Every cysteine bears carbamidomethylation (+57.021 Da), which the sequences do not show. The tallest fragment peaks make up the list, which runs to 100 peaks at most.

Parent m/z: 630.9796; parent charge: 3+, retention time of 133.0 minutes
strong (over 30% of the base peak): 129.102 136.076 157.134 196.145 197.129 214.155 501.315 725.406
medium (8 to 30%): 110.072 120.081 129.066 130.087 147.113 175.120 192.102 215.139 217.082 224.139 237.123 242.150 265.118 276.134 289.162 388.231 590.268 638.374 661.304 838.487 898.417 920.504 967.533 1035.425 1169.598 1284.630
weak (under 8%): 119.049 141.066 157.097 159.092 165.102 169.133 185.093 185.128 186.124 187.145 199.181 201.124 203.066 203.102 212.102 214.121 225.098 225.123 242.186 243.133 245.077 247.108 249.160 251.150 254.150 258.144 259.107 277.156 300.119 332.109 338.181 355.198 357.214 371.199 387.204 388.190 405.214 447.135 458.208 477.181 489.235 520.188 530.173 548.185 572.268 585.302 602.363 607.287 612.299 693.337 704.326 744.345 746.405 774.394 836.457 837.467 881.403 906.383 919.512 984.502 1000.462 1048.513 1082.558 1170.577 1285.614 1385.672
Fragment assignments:
m/z 175.120: y1 +R
m/z 289.162: y2 +N
m/z 388.231: y3 +V
m/z 501.315: y4 +I
m/z 638.374: y5 +H
m/z 725.406: y6 +S
m/z 838.487: y7 +I
m/z 967.533: y8 +E
m/z 1082.558: y9 +D
m/z 1169.598: y10 +S
m/z 585.302: y10^2+
m/z 1284.630: y11 +D
m/z 1385.672: y12 +T
m/z 693.337: y12^2+
m/z 242.150: b2 +QI
m/z 405.214: b3 +Y
m/z 224.139: b2-H2O
m/z 225.123: b2-NH3
m/z 387.204: b3-H2O
m/z 388.190: b3-NH3
m/z 489.235: b4-NH3
m/z 704.326: b6-H2O
m/z 906.383: b8-H2O
m/z 1035.425: b9-H2O
m/z 214.155: a2
m/z 185.093: TT-H2O internal
m/z 186.124: VN-CO internal
m/z 201.124: IS internal
m/z 203.066: DS internal
m/z 203.102: TT internal
m/z 214.121: VN internal
m/z 215.139: EI-CO internal
m/z 217.082: TD internal
m/z 225.098: SH internal
m/z 237.123: YT-CO internal
m/z 243.133: EI internal
m/z 245.077: DE internal
m/z 247.108: YT-H2O internal
m/z 249.160: IY-CO internal
m/z 251.150: HI internal
m/z 265.118: YT internal
m/z 277.156: IY internal
m/z 332.109: SDE internal
m/z 338.181: ISH internal
m/z 447.135: DSDE internal
m/z 110.072: Imm-H
m/z 136.076: Imm-Y
Peptide call: QIYTTDSDEISHIVNR, 99%
Chemical formula: C80H127N23O30
Monoisotopic mass: 1889.9119 Da
Backbone bonds with an ion: 14 of 15
Species: Homo sapiens

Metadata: The sample under study is from Homo sapiens. The sample: strain: HEK293T; material: cells; method: Q Exactive, data-dependent MS/MS. Digest: trypsin. For these spectra the fragmentation method was HCD.